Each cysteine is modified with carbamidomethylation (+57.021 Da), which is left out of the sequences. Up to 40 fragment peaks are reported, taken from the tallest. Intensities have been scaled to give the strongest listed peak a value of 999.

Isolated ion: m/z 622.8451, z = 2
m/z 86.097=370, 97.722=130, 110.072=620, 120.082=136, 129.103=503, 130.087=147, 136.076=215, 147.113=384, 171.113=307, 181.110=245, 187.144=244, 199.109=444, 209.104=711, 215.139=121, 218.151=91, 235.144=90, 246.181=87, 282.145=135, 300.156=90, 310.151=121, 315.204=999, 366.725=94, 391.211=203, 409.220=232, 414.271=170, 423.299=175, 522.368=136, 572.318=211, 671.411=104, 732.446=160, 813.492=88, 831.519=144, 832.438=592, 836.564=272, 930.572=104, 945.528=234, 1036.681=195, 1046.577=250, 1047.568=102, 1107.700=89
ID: TPTISEEQLVK (very strong)
Molecular formula: C54H93N13O20; Matched intensity: 39%; Cleavages seen: 6 of 10; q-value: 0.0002; Organism: Nematostella vectensis
Ion assignments: 832.438: y7, 129.103: y1-H2O, 199.109: b2, 147.113: y1, 86.097: imm(L/I), 171.113: a2, 1046.577: y9, 945.528: y8, 572.318: y10^2, 130.087: y1-NH3, 282.145: b3-H2O, 300.156: b3, 246.181: y2

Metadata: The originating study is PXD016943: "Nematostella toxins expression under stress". Source organism: Nematostella vectensis. The study asks how abiotic stress affects venom (toxin) production in the sea anemone Nematostella vectensis from populations along a latitudinal cline. For proteomics, female polyps from a Massachusetts and a North Carolina population were exposed to a combined stress (heat, salinity, UV) or kept at control conditions, and their proteomes were compared by label-free quantification, with control and stress samples run in pairs and technical triplicates. Experimental condition: material: whole polyps (3 females pooled); strain: North Carolina population; treatment: control (20 °C, normal conditions). Proteins were cut into peptides with trypsin. The measurements used Q Exactive as the mass spectrometer and HCD for fragmentation.